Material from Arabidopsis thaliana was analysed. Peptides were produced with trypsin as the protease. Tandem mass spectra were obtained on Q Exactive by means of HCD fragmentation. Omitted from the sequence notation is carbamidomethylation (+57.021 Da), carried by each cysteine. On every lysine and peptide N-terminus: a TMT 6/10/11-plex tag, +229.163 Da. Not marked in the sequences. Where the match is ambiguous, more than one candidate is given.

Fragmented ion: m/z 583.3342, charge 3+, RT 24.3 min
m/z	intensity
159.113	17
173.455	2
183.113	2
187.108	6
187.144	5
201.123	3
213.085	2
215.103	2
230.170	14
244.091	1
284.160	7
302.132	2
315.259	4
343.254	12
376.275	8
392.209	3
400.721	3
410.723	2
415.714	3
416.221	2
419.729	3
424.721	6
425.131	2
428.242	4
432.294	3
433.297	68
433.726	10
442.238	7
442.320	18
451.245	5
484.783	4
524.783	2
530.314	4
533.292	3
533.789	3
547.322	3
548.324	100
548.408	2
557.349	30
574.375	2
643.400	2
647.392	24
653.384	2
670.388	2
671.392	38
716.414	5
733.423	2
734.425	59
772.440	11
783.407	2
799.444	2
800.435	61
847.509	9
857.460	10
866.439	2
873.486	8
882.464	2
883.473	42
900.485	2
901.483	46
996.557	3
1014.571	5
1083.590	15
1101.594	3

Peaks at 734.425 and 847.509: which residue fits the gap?
Gap of 113.084 observed, consistent with residue mass 113.084 for leucine or isoleucine (L/I).

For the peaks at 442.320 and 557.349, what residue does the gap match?
The step is 115.029; aspartate (D) has residue mass 115.027 and matches it.

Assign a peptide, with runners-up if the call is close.
IVDNETISVDGK (secure, 99%)

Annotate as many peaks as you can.
376.28 [y1]; 433.30 [y2]; 548.32 [y3]; 647.39 [y4]; 734.43 [y5]; 847.51 [y6]; 343.25 [b1]; 442.32 [b2]; 557.35 [b3]; 671.39 [b4]; 800.44 [b5]; 901.48 [b6]; 1014.57 [b7]; 1101.59 [b8]; 530.31 [y3-H2O]; 716.41 [y5-H2O]; 653.38 [b4-H2O]; 783.41 [b5-NH3]; 883.47 [b6-H2O]; 996.56 [b7-H2O]; 1083.59 [b8-H2O]; 315.26 [a1]; 643.40 [a4]; 772.44 [a5]; 873.49 [a6]; 159.11 [internal SV-CO]; 183.11 [internal IS-H2O]; 187.11 [internal SV]; 201.12 [internal IS]; 215.10 [internal VD]; 244.09 [internal NE]; 302.13 [internal SVD]; 230.17 [tag ion]